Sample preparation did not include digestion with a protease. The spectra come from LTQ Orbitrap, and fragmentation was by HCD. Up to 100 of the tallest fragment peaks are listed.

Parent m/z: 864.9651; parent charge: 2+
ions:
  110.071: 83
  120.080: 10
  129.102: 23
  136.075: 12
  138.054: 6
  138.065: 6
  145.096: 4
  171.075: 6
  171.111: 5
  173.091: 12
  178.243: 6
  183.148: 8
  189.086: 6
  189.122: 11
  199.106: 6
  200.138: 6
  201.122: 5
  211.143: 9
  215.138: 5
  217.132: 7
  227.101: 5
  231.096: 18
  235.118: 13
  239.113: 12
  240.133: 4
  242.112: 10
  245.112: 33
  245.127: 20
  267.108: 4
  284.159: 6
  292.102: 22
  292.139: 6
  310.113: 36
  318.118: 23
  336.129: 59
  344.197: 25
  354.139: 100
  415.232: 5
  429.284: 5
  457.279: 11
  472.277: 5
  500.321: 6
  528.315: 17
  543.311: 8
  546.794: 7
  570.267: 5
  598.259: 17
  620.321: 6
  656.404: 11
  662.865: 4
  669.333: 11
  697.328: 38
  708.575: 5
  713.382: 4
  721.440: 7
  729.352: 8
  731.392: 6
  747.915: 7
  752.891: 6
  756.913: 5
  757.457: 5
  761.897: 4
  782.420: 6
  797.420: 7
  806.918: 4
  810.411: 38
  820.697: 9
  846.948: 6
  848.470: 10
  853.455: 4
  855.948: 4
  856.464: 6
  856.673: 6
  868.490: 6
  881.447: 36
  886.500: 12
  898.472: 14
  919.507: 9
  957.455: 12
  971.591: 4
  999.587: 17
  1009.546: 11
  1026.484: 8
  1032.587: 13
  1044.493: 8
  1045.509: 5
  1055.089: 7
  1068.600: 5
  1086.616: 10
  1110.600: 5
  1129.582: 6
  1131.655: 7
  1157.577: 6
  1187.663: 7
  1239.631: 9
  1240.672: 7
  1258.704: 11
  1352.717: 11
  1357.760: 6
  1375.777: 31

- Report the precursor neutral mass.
  The neutral mass is 1727.916 Da, from (m/z − 1.00728) × 2.

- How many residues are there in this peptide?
  It contains 16 residues.

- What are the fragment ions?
  189.122 = y2 +AV | 848.470 = y8 | 919.507 = y9 +A | 1032.587 = y10 +I | 1131.655 = y11 +V | 1375.777 = y13 +PF | 354.139 = b3 +DTH | 598.259 = b5 +PF | 697.328 = b6 +V | 810.411 = b7 +I | 881.447 = b8 +A | 1009.546 = b9 +K | 1239.631 = b11 +TE | 620.321 = b11²⁺ | 1352.717 = b12 +L | 171.111 = y2-H2O | 472.277 = y5-H2O | 1357.760 = y13-H2O | 747.915 = y14-H2O²⁺ | 336.129 = b3-H2O | 546.794 = b10-H2O²⁺ | 761.897 = b14-H2O²⁺ | 797.420 = b15-H2O²⁺ | 189.086 = a2 | 570.267 = a5 | 669.333 = a6 | 782.420 = a7 | 853.455 = a8 | 855.948 = p-H2O²⁺ | 145.096 = internal TA-CO | 173.091 = internal TA | 200.138 = internal AK | 201.122 = internal LS | 217.132 = internal PF-CO | 231.096 = internal TE | 235.118 = internal HP | 239.113 = internal TH | 245.127 = internal PF | 344.197 = internal PFV | 457.279 = internal PFVI | 528.315 = internal PFVIA | 110.071 = imm. H | 120.080 = imm. F

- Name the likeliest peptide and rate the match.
  DTHPFVIAKTELSTAV (confidence 0.99)

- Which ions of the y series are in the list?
  y2, y8, y9, y10, y11 and y13.